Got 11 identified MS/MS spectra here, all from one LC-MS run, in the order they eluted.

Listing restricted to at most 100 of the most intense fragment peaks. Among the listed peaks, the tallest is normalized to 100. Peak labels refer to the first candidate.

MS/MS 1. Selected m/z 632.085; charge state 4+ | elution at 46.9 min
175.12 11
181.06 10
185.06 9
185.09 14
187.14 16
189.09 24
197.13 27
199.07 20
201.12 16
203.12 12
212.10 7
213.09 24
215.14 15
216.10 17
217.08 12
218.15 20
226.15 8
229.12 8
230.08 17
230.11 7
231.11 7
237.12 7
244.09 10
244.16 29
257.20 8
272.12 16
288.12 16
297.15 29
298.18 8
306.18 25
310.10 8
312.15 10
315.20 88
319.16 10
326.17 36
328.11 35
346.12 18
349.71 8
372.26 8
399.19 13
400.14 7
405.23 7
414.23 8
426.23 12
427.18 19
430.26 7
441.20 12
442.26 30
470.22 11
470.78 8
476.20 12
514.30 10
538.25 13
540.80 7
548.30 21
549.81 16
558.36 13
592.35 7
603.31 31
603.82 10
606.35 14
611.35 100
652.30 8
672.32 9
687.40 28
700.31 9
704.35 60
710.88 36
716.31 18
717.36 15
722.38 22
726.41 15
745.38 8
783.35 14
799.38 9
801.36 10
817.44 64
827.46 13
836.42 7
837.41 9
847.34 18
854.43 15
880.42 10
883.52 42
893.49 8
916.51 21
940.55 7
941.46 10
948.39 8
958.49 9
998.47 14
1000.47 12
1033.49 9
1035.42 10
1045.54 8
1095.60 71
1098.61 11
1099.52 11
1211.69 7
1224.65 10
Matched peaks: [(611.35, "y6"), (315.20, "y3"), (297.15, "int. QPA"), (306.18, "y6 2+"), (722.38, "y7-NH3"), (218.15, "y2"), (201.12, "y2-NH3"), (549.81, "b11 2+"), (854.43, "y8"), (726.41, "b7"), (606.35, "b12 2+"), (827.46, "b8"), (426.23, "y4-NH3"), (470.22, "int. PSEGV"), (1098.61, "b11"), (514.30, "y5"), (941.46, "y9"), (837.41, "y8-NH3"), (257.20, "b2"), (298.18, "y3-NH3"), (414.23, "b8 2+"), (470.78, "b9 2+"), (1211.69, "b12"), (540.80, "b11-H2O 2+"), (836.42, "y8-H2O"), (940.55, "b9"), (405.23, "b8-H2O 2+")]
Interpretation: KKPSEGVTLTGISQTGSDQPAQPAK, very high
Explained intensity: 29%; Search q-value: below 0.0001; Organism: Sparus aurata

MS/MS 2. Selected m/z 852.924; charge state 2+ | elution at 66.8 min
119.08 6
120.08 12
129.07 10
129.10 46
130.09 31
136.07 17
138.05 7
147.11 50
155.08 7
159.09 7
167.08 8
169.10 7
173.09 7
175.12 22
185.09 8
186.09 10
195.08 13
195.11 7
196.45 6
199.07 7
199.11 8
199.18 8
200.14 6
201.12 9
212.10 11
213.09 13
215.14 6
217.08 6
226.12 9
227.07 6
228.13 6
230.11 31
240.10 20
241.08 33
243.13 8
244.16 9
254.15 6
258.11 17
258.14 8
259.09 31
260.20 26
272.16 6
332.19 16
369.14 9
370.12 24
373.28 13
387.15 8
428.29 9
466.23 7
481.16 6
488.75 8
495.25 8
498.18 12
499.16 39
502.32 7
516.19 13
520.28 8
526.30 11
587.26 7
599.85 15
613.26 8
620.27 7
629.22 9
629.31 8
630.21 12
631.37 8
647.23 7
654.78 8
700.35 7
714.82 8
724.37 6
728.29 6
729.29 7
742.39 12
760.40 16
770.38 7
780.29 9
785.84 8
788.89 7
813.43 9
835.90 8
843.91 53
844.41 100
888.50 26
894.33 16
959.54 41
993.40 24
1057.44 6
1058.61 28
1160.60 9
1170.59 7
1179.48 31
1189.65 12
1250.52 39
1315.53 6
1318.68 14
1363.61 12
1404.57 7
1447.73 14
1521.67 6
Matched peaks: [(844.41, "precursor-NH3 2+"), (843.91, "precursor-H2O 2+"), (147.11, "y1"), (129.10, "y1-H2O"), (959.54, "y8"), (499.16, "b4-NH3"), (241.08, "b2-NH3"), (230.11, "a2"), (259.09, "int. EE"), (130.09, "y1-NH3"), (1058.61, "y9"), (888.50, "y7"), (260.20, "y2"), (370.12, "b3-NH3"), (240.10, "b2-H2O"), (258.11, "b2"), (760.40, "y6"), (1318.68, "y11"), (1447.73, "y12"), (373.28, "y3"), (516.19, "b4"), (498.18, "b4-H2O"), (742.39, "y6-H2O"), (1189.65, "y10"), (630.21, "b5-NH3"), (629.22, "b5-H2O"), (369.14, "b3-H2O"), (258.14, "int. KE"), (243.13, "int. EL"), (631.37, "y5"), (387.15, "b3"), (502.32, "y4"), (788.89, "y13 2+"), (647.23, "b5"), (728.29, "b6-H2O"), (1315.53, "b11-NH3"), (200.14, "int. AK"), (1057.44, "b9-NH3"), (724.37, "y12 2+"), (215.14, "int. EL-CO")]
Interpretation: QEEEMVAKEEELIK, very high
Explained intensity: 58%; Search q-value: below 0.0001; Organism: Sparus aurata
Another precursor seems to contribute: GQGTIAWVNC(cam)GDSEGR (2+), giving y1 175.12, b2 186.09, y7 780.29, y8 894.33, y9 993.40, y10 1179.48, y11 1250.52, y14 1521.67

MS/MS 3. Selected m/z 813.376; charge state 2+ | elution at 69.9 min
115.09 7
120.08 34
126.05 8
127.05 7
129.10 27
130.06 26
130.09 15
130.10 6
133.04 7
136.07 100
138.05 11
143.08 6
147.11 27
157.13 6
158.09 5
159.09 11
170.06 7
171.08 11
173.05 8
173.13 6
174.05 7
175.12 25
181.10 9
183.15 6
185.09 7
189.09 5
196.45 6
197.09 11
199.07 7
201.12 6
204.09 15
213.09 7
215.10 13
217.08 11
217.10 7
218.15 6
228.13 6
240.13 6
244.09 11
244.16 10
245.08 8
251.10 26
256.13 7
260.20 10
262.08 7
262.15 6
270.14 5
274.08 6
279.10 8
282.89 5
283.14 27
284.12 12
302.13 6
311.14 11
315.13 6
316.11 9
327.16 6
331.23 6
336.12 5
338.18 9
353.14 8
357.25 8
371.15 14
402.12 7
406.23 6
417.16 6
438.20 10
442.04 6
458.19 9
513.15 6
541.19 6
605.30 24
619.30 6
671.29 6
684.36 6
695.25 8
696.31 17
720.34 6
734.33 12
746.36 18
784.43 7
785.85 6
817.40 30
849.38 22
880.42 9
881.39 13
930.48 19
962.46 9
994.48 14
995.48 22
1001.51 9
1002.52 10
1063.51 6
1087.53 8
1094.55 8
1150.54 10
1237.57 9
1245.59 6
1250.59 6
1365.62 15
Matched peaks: [(129.10, "y1-H2O"), (147.11, "y1"), (849.38, "y7"), (130.09, "y1-NH3"), (371.15, "b4-H2O"), (215.10, "b2"), (284.12, "b3-H2O"), (197.09, "b2-H2O"), (1150.54, "y10"), (260.20, "y2"), (1237.57, "y11"), (458.19, "b5-H2O"), (962.46, "y8"), (1063.51, "y9"), (720.34, "y6"), (302.13, "b3")]
Interpretation: (ac)-ATSSSSTLEEDESLK, very high
Explained intensity: 18%; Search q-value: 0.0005; Organism: Sparus aurata
Another precursor seems to contribute: DDGNQVLFDESGQAK (2+), giving y2 218.15, b4 402.12, y6 619.30, y8 881.39, y9 994.48

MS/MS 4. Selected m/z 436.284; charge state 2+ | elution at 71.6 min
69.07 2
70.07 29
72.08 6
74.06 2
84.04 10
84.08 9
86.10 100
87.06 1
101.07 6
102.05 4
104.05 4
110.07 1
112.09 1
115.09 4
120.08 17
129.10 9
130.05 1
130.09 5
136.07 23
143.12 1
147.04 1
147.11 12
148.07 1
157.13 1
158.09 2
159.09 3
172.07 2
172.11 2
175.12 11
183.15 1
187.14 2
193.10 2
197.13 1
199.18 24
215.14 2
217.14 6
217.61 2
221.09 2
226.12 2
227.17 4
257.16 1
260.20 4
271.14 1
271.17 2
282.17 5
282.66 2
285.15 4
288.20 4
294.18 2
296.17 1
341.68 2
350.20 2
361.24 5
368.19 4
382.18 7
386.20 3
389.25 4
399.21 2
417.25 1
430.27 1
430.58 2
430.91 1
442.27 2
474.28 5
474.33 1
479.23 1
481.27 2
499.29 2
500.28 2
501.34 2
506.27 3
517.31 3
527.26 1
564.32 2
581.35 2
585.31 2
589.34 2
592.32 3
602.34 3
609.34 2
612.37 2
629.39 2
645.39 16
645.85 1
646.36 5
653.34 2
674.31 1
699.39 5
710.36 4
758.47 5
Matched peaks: [(86.10, "imm. L/I"), (199.18, "a2"), (645.39, "y6"), (147.11, "y1"), (129.10, "y1-H2O"), (84.08, "imm. K-NH3"), (758.47, "y7"), (361.24, "y3"), (130.09, "y1-NH3"), (260.20, "y2"), (227.17, "b2"), (285.15, "int. LGN"), (386.20, "int. GNIT"), (74.06, "imm. T"), (612.37, "b6"), (87.06, "imm. N"), (474.33, "y4")]
Interpretation: LLGNITLK, very high
Explained intensity: 44%; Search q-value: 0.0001; Organism: Sparus aurata

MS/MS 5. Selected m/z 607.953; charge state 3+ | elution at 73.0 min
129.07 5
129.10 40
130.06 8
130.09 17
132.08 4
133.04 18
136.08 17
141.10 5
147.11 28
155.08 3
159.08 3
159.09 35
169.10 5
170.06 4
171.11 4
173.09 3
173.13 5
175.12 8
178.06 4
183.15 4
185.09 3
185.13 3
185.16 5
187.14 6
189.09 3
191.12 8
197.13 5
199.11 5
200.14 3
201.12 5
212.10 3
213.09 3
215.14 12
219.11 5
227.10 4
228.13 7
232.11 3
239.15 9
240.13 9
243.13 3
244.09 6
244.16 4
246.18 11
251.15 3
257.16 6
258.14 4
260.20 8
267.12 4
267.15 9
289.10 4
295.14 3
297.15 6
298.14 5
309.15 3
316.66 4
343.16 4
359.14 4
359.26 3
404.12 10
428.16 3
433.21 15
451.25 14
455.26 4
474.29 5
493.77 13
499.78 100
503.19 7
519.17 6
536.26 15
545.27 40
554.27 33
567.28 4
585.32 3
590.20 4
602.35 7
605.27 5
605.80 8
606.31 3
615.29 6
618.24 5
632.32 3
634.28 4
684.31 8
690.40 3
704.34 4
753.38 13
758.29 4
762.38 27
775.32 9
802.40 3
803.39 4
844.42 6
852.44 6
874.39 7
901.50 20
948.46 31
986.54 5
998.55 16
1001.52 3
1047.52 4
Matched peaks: [(129.10, "y1-H2O"), (159.09, "imm. W"), (948.46, "y7"), (147.11, "y1"), (762.38, "y6"), (133.04, "imm. C(cam)"), (130.09, "y1-NH3"), (404.12, "int. C(cam)QD"), (775.32, "b6"), (240.13, "b2-NH3"), (239.15, "b2-H2O"), (260.20, "y2"), (874.39, "b7"), (602.35, "y5"), (228.13, "b4 2+"), (503.19, "int. C(cam)QDV"), (519.17, "int. PTC(cam)C(cam)"), (615.29, "b5"), (257.16, "b2"), (169.10, "b3-NH3 2+"), (474.29, "y4"), (618.24, "int. PTC(cam)C(cam)V"), (359.14, "int. PTC(cam)"), (590.20, "int. WC(cam)QD"), (455.26, "b4"), (758.29, "b6-NH3"), (1047.52, "y8"), (343.16, "int. QDV"), (585.32, "y5-NH3"), (359.26, "y3")]
Interpretation: KQPTC(cam)C(cam)VWC(cam)QDVLK, very high
Explained intensity: 36%; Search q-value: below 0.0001

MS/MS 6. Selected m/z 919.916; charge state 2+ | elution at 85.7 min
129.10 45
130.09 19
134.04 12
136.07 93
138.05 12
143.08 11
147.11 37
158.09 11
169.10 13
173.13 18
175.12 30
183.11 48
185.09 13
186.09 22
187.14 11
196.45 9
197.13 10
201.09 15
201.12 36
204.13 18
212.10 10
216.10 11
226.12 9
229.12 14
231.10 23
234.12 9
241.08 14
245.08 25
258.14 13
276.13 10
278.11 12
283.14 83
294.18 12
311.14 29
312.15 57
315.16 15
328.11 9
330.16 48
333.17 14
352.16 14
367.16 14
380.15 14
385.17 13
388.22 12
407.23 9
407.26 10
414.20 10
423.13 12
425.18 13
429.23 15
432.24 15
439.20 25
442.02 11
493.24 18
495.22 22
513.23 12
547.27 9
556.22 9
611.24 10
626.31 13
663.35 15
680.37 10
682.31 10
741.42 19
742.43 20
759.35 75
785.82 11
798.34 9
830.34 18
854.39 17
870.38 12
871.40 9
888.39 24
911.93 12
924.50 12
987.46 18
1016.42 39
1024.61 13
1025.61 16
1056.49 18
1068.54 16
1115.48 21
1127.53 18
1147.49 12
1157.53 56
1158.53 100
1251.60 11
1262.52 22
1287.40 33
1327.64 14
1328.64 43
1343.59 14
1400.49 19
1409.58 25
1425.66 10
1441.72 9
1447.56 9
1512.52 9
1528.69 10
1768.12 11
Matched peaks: [(136.07, "imm. Y"), (283.14, "a2"), (129.10, "y1-H2O"), (1016.42, "y7"), (147.11, "y1"), (311.14, "b2"), (1409.58, "b11-NH3"), (1115.48, "y8"), (130.09, "y1-NH3"), (830.34, "y6"), (1343.59, "y10"), (425.18, "b3"), (611.24, "b5"), (414.20, "int. NADL"), (1528.69, "y12")]
Interpretation: FYNADLVWC(cam)QEEHK, high
Explained intensity: 23%; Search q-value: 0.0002; Organism: Sparus aurata
Another precursor seems to contribute: VTEVFDC(cam)VEPDDVEGK (2+), giving b2 201.12, y2 204.13, b3 330.16, y3 333.17, b4 429.23, y4 432.24, y5 547.27, y7 759.35, y8 888.39, y9 987.46, y10 1147.49, y11 1262.52

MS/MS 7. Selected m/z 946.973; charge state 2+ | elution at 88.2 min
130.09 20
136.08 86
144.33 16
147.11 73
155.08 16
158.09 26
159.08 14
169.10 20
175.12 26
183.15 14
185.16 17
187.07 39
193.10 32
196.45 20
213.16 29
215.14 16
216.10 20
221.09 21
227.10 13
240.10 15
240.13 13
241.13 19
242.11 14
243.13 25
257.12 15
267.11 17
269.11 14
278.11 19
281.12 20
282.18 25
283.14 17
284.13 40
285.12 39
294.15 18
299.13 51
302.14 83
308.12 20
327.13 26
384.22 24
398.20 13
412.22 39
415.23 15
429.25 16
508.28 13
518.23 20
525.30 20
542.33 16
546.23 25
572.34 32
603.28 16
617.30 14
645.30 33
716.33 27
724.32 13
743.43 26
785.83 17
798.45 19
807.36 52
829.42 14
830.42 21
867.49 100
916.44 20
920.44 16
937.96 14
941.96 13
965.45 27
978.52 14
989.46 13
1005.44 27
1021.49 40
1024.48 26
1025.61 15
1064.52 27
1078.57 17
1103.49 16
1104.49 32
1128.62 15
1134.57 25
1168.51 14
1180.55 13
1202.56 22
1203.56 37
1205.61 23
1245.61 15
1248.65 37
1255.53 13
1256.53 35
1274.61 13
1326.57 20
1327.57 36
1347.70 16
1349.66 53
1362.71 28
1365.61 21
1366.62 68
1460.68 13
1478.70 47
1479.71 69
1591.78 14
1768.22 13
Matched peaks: [(136.08, "imm. Y"), (147.11, "y1"), (1248.65, "y14"), (645.30, "b6"), (716.33, "b7"), (965.45, "y11"), (1064.52, "y12"), (546.23, "b5"), (518.23, "a5"), (130.09, "y1-NH3"), (1347.70, "y15"), (829.42, "b8"), (617.30, "a6"), (159.08, "b2"), (937.96, "precursor-H2O 2+")]
Interpretation: GTSYHVAIVGAGMAGMTAAK, high
Explained intensity: 17%; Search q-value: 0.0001; Organism: Sparus aurata

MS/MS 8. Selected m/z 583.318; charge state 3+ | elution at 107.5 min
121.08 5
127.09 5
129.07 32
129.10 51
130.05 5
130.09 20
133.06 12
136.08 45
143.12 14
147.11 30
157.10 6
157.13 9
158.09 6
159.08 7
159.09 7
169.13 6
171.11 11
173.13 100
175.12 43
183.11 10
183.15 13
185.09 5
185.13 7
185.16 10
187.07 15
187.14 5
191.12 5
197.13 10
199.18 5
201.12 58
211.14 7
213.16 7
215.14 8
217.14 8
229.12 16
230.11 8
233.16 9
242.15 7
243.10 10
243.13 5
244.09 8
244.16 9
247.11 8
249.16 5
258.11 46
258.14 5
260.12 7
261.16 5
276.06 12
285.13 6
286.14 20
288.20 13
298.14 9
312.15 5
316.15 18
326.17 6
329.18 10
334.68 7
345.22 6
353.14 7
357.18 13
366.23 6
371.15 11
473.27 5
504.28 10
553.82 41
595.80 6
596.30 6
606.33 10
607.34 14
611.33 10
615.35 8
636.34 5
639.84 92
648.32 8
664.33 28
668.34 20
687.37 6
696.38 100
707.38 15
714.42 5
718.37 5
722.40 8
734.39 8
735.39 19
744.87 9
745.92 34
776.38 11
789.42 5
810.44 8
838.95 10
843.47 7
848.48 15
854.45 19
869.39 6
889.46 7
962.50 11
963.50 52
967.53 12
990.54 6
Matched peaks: [(696.38, "y12 2+"), (639.84, "y11 2+"), (258.11, "b3"), (175.12, "y1"), (553.82, "y9 2+"), (745.92, "y13 2+"), (129.07, "b2"), (286.14, "int. GEV"), (357.18, "b4"), (329.18, "a4"), (611.33, "y10 2+"), (838.95, "y15 2+"), (504.28, "y8 2+"), (615.35, "y5-NH3"), (810.44, "y14 2+"), (230.11, "a3"), (843.47, "y7-NH3"), (990.54, "y8-NH3"), (158.09, "y1-NH3"), (366.23, "y6 2+"), (714.42, "y6-NH3")]
Interpretation: AGEVLGDVFEVSTIRR, very high
Explained intensity: 34%; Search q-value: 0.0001; Organism: Sparus aurata
Another precursor seems to contribute: SIDLQNFGLR (2+), giving b2 201.12, y2 288.20, b3 316.15, y3 345.22, y5 606.33, y6 734.39, y8 962.50

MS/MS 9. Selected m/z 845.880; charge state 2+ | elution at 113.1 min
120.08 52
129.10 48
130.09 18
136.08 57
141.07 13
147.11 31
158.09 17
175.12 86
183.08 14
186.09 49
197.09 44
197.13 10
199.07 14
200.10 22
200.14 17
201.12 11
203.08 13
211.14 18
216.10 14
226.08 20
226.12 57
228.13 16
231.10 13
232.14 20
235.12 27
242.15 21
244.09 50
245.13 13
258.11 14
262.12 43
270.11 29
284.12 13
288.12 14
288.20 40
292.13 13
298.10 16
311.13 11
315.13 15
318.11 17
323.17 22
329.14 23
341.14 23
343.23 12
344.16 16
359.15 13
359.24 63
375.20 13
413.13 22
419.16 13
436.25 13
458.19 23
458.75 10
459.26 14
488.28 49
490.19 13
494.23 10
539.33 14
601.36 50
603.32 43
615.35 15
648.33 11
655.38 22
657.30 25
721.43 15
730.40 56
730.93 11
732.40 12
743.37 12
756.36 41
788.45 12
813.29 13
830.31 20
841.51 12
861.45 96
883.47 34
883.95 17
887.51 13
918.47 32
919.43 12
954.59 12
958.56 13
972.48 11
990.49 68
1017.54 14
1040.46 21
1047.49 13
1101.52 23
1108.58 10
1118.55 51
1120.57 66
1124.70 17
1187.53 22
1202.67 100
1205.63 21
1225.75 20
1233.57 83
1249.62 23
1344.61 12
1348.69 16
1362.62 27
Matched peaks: [(861.45, "y7"), (175.12, "y1"), (1233.57, "y10"), (990.49, "y8"), (359.24, "y3"), (730.40, "y6"), (1118.55, "y9"), (601.36, "y5"), (488.28, "y4"), (197.09, "b2-H2O"), (288.20, "y2"), (1362.62, "y11"), (458.19, "b4"), (1101.52, "y9-NH3"), (329.14, "b3"), (830.31, "b7"), (158.09, "y1-NH3"), (315.13, "int. ANE"), (813.29, "b7-NH3"), (1344.61, "y11-H2O"), (311.13, "b3-H2O"), (972.48, "y8-H2O")]
Interpretation: (ac)-TANEDQEMELEALR, very high
Explained intensity: 34%; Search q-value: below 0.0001; Organism: Sparus aurata
Another precursor seems to contribute: MADTAPFAVQAEVTLK (2+), giving y1 147.11, b2 203.08, b3 318.11, b4 419.16, b5 490.19, y7 788.45, y8 887.51, y9 958.56, y11 1202.67

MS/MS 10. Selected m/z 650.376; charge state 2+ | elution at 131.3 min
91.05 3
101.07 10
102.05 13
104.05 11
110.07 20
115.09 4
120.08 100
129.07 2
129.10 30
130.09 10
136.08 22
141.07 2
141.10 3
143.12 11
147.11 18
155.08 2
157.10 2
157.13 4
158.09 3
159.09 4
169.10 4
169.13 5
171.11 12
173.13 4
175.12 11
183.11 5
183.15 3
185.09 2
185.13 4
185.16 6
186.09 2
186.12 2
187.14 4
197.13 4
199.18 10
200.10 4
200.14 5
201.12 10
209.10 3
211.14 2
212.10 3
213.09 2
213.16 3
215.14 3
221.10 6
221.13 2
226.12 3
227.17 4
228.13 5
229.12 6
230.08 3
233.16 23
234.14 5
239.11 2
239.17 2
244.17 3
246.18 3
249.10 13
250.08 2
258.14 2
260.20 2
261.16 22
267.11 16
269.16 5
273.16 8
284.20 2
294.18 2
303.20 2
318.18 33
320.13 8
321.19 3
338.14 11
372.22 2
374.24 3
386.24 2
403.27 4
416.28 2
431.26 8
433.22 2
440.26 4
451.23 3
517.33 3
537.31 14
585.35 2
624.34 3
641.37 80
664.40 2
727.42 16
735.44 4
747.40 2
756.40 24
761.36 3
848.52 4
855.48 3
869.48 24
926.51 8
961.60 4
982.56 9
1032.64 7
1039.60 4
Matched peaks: [(120.08, "imm. F"), (641.37, "y6"), (318.18, "b3"), (756.40, "y7"), (869.48, "y8"), (171.11, "b2"), (175.12, "y1"), (143.12, "a2"), (982.56, "y9"), (431.26, "b4"), (403.27, "a4"), (374.24, "int. LFL"), (158.09, "y1-NH3"), (321.19, "y6 2+"), (624.34, "y6-NH3")]
Interpretation: GLFLIDPNGVVR, high
Explained intensity: 39%; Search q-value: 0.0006; Organism: Sparus aurata
Another precursor seems to contribute: EHALLAFTLGVK (2+), giving y1 147.11, y2 246.18, b2 267.11, y3 303.20, b3 338.14, y4 416.28, b4 451.23, y5 517.33, y6 664.40, y7 735.44, y8 848.52, y9 961.60, y10 1032.64

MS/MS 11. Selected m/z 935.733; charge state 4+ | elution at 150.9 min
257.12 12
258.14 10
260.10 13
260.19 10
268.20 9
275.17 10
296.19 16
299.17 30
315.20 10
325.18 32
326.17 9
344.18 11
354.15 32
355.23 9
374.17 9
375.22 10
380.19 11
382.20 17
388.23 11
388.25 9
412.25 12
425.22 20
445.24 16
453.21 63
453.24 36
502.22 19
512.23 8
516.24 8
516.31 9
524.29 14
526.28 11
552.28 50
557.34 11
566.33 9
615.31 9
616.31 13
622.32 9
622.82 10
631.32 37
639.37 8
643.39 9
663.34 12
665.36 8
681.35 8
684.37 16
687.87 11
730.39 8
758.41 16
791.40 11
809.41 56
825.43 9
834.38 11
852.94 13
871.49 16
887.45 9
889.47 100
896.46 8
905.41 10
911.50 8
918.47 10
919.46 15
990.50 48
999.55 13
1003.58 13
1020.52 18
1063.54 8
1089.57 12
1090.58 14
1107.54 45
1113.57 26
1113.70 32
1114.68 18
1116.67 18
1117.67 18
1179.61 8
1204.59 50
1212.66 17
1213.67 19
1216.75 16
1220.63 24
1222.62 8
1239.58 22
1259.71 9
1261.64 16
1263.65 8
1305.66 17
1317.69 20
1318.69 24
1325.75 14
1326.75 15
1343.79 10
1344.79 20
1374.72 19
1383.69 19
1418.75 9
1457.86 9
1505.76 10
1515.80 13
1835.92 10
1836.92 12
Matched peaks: [(889.47, "y7"), (809.41, "b7"), (1107.54, "y9"), (631.32, "b12 2+"), (453.24, "int. PVQQ"), (325.18, "int. PVQ"), (299.17, "int. LNA"), (1220.63, "y10"), (1383.69, "y11"), (1374.72, "b13"), (502.22, "int. PFEQ"), (1020.52, "y8"), (382.20, "int. PGLN"), (1261.64, "b12"), (445.24, "y7 2+"), (616.31, "int. PVQQY"), (852.94, "b16 2+"), (1836.92, "y15 isotope"), (412.25, "int. LNAI"), (663.34, "b6-H2O"), (687.87, "b13 2+"), (380.19, "b3"), (791.40, "b7-H2O"), (275.17, "y2"), (258.14, "y2-NH3"), (1505.76, "b14"), (918.47, "y15 2+"), (622.82, "b12-NH3 2+"), (1835.92, "y15"), (516.31, "y4"), (566.33, "int. PGLNAI"), (615.31, "int. PFEQI"), (374.17, "int. PFE"), (622.32, "b12-H2O 2+"), (887.45, "b17-H2O 2+"), (388.25, "y3"), (896.46, "b17 2+"), (681.35, "b6")]
Interpretation: EHLTSLQPGLNAIMQASLPVQQYLSMPFEQIQK, very high
Explained intensity: 42%; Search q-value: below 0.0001; Organism: Sparus aurata

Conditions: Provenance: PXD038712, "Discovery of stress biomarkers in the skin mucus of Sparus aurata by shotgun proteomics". The sample under study is from Sparus aurata. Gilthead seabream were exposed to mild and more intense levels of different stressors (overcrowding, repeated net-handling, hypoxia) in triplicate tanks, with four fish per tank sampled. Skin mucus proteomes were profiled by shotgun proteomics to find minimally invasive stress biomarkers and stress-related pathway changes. Recorded for this sample: material: skin mucus; treatment: hypoxia. The peptides come from proteins digested with trypsin. Source instrument: Q Exactive.